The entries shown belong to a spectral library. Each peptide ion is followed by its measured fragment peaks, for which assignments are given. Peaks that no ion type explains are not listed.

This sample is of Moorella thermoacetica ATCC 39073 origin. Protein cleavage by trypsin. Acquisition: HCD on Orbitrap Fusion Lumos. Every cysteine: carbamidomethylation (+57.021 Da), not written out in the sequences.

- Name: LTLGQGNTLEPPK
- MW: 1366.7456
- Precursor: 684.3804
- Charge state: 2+
m/z (Th) & Abundance & annotation \\
129.102 & 62 & y1-H2O \\
130.086 & 56 & y1-NH3 \\
143.118 & 34 & int. LG-CO \\
147.113 & 109 & y1 \\
171.113 & 43 & int. LG \\
186.087 & 74 & int. GQ \\
187.144 & 254 & a2 \\
197.129 & 173 & b2-H2O \\
215.139 & 185 & b2 \\
226.155 & 26 & y2-H2O \\
244.166 & 204 & y2 \\
299.173 & 26 & int. LGQ \\
310.213 & 63 & b3-H2O \\
323.208 & 42 & y3-H2O \\
341.219 & 999 & y3 \\
452.252 & 45 & y4-H2O \\
470.259 & 65 & y4 \\
483.256 & 44 & y9-H2O 2+ \\
583.344 & 29 & y5 \\
781.418 & 32 & y7-NH3 \\
798.435 & 52 & y7 \\
855.460 & 235 & y8 \\
966.497 & 58 & y9-NH3 \\
983.516 & 67 & y9 \\
1023.508 & 41 & y10-NH3 \\
1040.538 & 418 & y10 \\
1153.625 & 185 & y11 \\
Chance of being right: 99%

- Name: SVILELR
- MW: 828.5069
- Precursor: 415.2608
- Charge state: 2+
m/z (Th) & Abundance & annotation \\
158.093 & 35 & y1-NH3 \\
159.113 & 869 & a2 \\
169.097 & 93 & b2-H2O \\
175.119 & 136 & y1 \\
187.108 & 205 & b2 \\
199.181 & 88 & int. IL-CO \\
215.140 & 11 & int. LE-CO \\
227.176 & 55 & int. IL \\
243.134 & 30 & int. LE \\
271.177 & 60 & y2-NH3 \\
288.203 & 288 & y2 \\
322.211 & 11 & y5 2+ \\
399.233 & 19 & y3-H2O \\
400.217 & 20 & y3-NH3 \\
417.246 & 237 & y3 \\
513.305 & 23 & y4-NH3 \\
530.330 & 562 & y4 \\
626.389 & 26 & y5-NH3 \\
643.414 & 999 & y5 \\
742.479 & 13 & y6 \\
Chance of being right: 99%

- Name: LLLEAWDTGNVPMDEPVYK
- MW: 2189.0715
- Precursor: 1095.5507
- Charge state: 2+
m/z (Th) & Abundance & annotation \\
129.103 & 64 & y1-H2O \\
130.086 & 32 & y1-NH3 \\
136.076 & 70 & Imm-Y \\
147.113 & 51 & y1 \\
159.092 & 77 & Imm-W \\
169.134 & 48 & int. VP-CO \\
197.129 & 78 & int. VP \\
199.181 & 297 & a2 \\
201.087 & 29 & int. EA \\
215.140 & 41 & int. LE-CO \\
227.176 & 439 & b2 \\
243.135 & 188 & int. LE \\
273.119 & 25 & int. TGN \\
292.167 & 23 & y2-H2O \\
296.163 & 29 & int. LEA-H2O \\
302.114 & 33 & int. WD \\
310.176 & 221 & y2 \\
314.172 & 270 & int. LEA \\
340.260 & 95 & b3 \\
344.128 & 91 & int. PMD \\
360.193 & 69 & int. PVY \\
387.165 & 23 & int. EAW \\
409.245 & 63 & y3 \\
427.256 & 190 & int. LLEA \\
441.307 & 46 & a4 \\
469.303 & 62 & b4 \\
473.170 & 169 & int. PMDE \\
500.252 & 41 & int. LEAW \\
506.297 & 628 & y4 \\
512.344 & 69 & a5 \\
540.337 & 64 & b5 \\
570.225 & 65 & int. PMDEP \\
617.330 & 120 & y5-H2O \\
635.341 & 231 & y5 \\
669.291 & 115 & int. PMDEPV \\
750.374 & 76 & y6 \\
881.408 & 36 & y7 \\
960.448 & 57 & y8-H2O \\
978.461 & 999 & y8 \\
1077.530 & 98 & y9 \\
1248.589 & 129 & y11 \\
1349.635 & 112 & y12 \\
1464.666 & 170 & y13 \\
1650.738 & 76 & y14 \\
1651.741 & 92 & y14 isotope \\
1721.772 & 36 & y15 \\
1722.779 & 43 & y15 isotope \\
Chance of being right: 90%

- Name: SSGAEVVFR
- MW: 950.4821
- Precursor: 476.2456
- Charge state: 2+
m/z (Th) & Abundance & annotation \\
120.081 & 44 & Imm-F \\
147.077 & 272 & a2 \\
157.061 & 176 & b2-H2O \\
158.093 & 70 & y1-NH3 \\
175.072 & 169 & b2 \\
175.119 & 495 & y1 \\
198.087 & 70 & int. SGA-H2O \\
214.082 & 271 & b3-H2O \\
216.098 & 673 & int. SGA \\
232.093 & 105 & b3 \\
258.109 & 60 & int. GAE \\
305.161 & 80 & y2-NH3 \\
322.188 & 151 & y2 \\
357.177 & 58 & int. GAEV \\
404.229 & 40 & y3-NH3 \\
414.165 & 20 & b5-H2O \\
421.256 & 302 & y3 \\
423.731 & 89 & y8-H2O 2+ \\
432.173 & 24 & b5 \\
467.239 & 23 & parent-H2O 2+ \\
520.325 & 481 & y4 \\
631.358 & 76 & y5-H2O \\
649.368 & 600 & y5 \\
720.405 & 260 & y6 \\
759.414 & 23 & y7-H2O \\
777.427 & 999 & y7 \\
846.455 & 482 & y8-H2O \\
864.459 & 86 & y8 \\
Chance of being right: 90%

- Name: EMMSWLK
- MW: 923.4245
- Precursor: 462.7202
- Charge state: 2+
m/z (Th) & Abundance & annotation \\
129.102 & 118 & y1-H2O \\
130.087 & 154 & y1-NH3 \\
147.113 & 284 & y1 \\
159.092 & 254 & Imm-W \\
191.085 & 59 & int. MS-CO \\
201.070 & 31 & int. MS-H2O \\
219.080 & 54 & int. MS \\
233.096 & 278 & a2 \\
235.094 & 16 & int. MM-CO \\
242.186 & 61 & y2-H2O \\
243.080 & 87 & b2-H2O \\
246.125 & 87 & int. SW-CO \\
256.108 & 27 & int. SW-H2O \\
260.197 & 449 & y2 \\
261.091 & 57 & b2 \\
263.087 & 11 & int. MM \\
272.175 & 76 & int. WL-CO \\
274.119 & 310 & int. SW \\
300.170 & 43 & int. WL \\
332.679 & 40 & y5 2+ \\
374.120 & 105 & b3-H2O \\
387.149 & 219 & int. MSW-H2O \\
387.204 & 60 & int. SWL \\
405.159 & 199 & int. MSW \\
429.253 & 12 & y3-NH3 \\
446.277 & 283 & y3 \\
515.299 & 38 & y4-H2O \\
518.248 & 43 & int. MSWL \\
533.309 & 999 & y4 \\
646.339 & 78 & y5-H2O \\
664.349 & 874 & y5 \\
795.388 & 72 & y6 \\
Chance of being right: 99%